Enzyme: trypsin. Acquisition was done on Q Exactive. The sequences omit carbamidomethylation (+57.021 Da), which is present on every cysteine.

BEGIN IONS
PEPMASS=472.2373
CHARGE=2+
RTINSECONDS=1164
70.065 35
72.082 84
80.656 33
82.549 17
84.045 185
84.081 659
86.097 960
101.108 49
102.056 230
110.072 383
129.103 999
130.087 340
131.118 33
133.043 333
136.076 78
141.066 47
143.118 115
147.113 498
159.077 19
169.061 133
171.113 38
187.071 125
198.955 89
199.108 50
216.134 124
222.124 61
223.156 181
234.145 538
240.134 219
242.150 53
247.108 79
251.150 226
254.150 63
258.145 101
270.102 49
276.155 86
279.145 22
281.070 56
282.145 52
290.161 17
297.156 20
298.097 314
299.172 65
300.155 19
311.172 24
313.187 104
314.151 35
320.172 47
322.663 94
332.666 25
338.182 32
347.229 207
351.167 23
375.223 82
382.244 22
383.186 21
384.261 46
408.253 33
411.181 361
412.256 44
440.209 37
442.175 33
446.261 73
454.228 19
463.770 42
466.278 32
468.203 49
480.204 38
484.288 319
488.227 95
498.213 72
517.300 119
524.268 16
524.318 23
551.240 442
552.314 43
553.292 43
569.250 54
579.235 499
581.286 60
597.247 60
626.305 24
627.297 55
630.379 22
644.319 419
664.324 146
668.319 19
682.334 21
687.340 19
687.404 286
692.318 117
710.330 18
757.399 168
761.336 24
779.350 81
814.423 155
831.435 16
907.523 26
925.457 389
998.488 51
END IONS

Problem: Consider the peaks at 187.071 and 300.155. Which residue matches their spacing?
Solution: They sit 113.084 apart, and that matches leucine or isoleucine (L/I) (residue mass 113.084).

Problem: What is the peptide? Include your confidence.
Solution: EGLCHISK (0.99)

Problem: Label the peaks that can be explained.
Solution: 129.103 -> y(1)-H2O, 86.097 -> imm L/I, 84.081 -> imm K-NH3, 234.145 -> y(2), 579.235 -> b(5)-H2O, 147.113 -> y(1), 644.319 -> y(5), 110.072 -> imm H, 411.181 -> int(LCH), 130.087 -> y(1)-NH3, 133.043 -> imm C(cam), 484.288 -> y(4), 298.097 -> int(CH), 102.056 -> a(1), 251.150 -> int(HI), 347.229 -> y(3), 84.045 -> imm E-H2O, 223.156 -> int(HI-CO), 757.399 -> y(6), 814.423 -> y(7), 169.061 -> b(2)-H2O, 187.071 -> b(2), 216.134 -> y(2)-H2O, 692.318 -> b(6)-H2O, 143.118 -> int(GL-CO), 322.663 -> y(5)++, 779.350 -> b(7)-H2O, 498.213 -> int(CHIS), 597.247 -> b(5), 627.297 -> y(5)-NH3, 569.250 -> a(5), 282.145 -> b(3)-H2O, 101.108 -> imm K, 270.102 -> int(CH-CO), 468.203 -> int(GLCH), 320.172 -> int(HIS-H2O), 171.113 -> int(GL), 314.151 -> y(5)-NH3++, 442.175 -> b(4)-H2O, 466.278 -> y(4)-H2O, 338.182 -> int(HIS), 626.305 -> y(5)-H2O, 682.334 -> a(6), 159.077 -> a(2), 300.155 -> b(3), 710.330 -> b(6), 524.268 -> int(LCHI)
Apparently also in the isolation window: EKGLAAVEK (2+), giving 258.145 -> b(2), 276.155 -> y(2), 375.223 -> y(3), 446.261 -> y(4), 517.300 -> y(5), 630.379 -> y(6), 687.404 -> y(7)